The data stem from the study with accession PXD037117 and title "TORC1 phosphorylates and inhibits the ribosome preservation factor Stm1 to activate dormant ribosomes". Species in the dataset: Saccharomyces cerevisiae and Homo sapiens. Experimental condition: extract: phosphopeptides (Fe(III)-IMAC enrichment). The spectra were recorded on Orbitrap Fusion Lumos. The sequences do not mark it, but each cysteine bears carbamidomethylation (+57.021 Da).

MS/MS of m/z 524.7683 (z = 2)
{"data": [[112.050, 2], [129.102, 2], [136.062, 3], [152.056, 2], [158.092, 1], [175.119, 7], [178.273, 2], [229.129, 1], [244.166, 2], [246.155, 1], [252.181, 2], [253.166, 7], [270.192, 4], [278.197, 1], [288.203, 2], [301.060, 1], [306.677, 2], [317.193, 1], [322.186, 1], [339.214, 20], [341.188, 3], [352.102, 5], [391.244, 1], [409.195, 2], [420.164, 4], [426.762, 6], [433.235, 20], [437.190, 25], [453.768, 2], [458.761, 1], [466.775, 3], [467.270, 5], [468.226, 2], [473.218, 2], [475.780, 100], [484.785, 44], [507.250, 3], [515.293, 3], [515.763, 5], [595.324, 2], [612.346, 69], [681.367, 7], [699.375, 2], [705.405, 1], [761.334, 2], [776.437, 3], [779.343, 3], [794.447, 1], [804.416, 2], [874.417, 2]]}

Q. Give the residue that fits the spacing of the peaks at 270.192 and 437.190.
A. The spacing of 166.998 matches serine (S) with phosphorylation, whose residue mass is 166.998.

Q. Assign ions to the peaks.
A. 175.119 -> y1, 246.155 -> y2, 317.193 -> y3, 515.293 -> y5, 612.346 -> y6, 306.677 -> y6^2+, 779.343 -> y7, 468.226 -> y8^2+, 270.192 -> b2, 437.190 -> b3, 874.417 -> b8, 158.092 -> y1-NH3, 229.129 -> y2-NH3, 595.324 -> y6-NH3, 681.367 -> y7-H3PO4, 761.334 -> y7-H2O, 341.188 -> y7-H3PO4^2+, 252.181 -> b2-H2O, 253.166 -> b2-NH3, 339.214 -> b3-H3PO4, 420.164 -> b3-NH3, 705.405 -> b7-H3PO4, 776.437 -> b8-H3PO4, 409.195 -> a3, 475.780 -> precursor-H3PO4^2+, 515.763 -> precursor-H2O^2+

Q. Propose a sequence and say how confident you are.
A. LRS[Phospho]PPTAAR
Posterior probability: 99%